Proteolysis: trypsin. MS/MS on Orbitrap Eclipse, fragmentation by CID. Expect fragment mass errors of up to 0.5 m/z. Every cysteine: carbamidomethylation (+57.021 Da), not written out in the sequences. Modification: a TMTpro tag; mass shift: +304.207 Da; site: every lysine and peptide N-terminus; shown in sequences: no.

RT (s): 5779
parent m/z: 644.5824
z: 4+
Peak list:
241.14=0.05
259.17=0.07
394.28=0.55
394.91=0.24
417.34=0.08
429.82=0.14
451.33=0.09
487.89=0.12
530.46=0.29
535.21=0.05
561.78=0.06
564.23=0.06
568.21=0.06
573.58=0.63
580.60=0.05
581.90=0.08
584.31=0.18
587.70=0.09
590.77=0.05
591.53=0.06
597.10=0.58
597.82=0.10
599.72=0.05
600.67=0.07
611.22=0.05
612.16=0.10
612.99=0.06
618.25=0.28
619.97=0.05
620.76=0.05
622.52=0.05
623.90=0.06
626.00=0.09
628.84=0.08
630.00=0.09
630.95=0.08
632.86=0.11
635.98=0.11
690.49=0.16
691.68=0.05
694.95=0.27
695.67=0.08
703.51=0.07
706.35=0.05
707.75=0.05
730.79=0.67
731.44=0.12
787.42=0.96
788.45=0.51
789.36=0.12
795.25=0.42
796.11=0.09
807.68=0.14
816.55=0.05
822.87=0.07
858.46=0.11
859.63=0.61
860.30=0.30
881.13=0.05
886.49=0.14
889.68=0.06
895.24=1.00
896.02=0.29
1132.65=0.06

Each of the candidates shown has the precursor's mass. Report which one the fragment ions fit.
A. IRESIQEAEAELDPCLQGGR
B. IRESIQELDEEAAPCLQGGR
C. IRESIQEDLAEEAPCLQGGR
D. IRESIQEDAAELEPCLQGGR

The answer is C. Matched b and y ions stand at 9 for A, 12 for B, 14 for C and 8 for D.

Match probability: 0.99
Marked peaks: 394.28 (y7^2), 417.34 (y4), 429.82 (y8^2), 530.46 (y5), 690.49 (y6), 691.68 (y6 M+1), 694.95 (b9^2), 703.51 (b3), 730.79 (b10^2), 787.42 (y7), 788.45 (y7 M+1), 795.25 (b11^2), 858.46 (y8), 859.63 (b12^2), 895.24 (b13^2)